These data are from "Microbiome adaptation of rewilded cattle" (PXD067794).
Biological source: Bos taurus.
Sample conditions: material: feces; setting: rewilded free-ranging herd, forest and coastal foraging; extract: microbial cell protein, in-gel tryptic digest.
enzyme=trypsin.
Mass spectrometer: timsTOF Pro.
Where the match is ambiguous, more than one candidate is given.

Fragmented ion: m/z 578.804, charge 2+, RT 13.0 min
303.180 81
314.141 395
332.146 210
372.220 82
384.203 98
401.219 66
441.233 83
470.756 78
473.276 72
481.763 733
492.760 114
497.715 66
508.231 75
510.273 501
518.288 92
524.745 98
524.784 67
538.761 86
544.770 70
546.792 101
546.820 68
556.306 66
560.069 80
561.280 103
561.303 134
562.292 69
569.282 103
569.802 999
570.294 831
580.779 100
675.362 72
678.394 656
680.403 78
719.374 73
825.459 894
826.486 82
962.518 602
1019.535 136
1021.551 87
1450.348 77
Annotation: 303.18 = y(2) +QR; 678.39 = y(5) +VYI; 825.46 = y(6) +F; 962.52 = y(7) +H; 481.76 = y(7)(2+); 1019.54 = y(8) +G; 510.27 = y(8)(2+); 332.15 = b(3) +HGH; 562.29 = y(4)-NH3; 569.80 = p-H2O(2+); 570.29 = p-NH3(2+); 384.20 = internal-HFV
Peptide candidates:
1. HGHFVYIQR - secure
Elemental formula: C54H77N17O12
Theoretical neutral mass: 1155.5938 Da
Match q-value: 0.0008
Protein match: Sushi domain-containing protein (G3N0S9)
Position in protein: 35-43
Precursor neutral mass: 1155.593 Da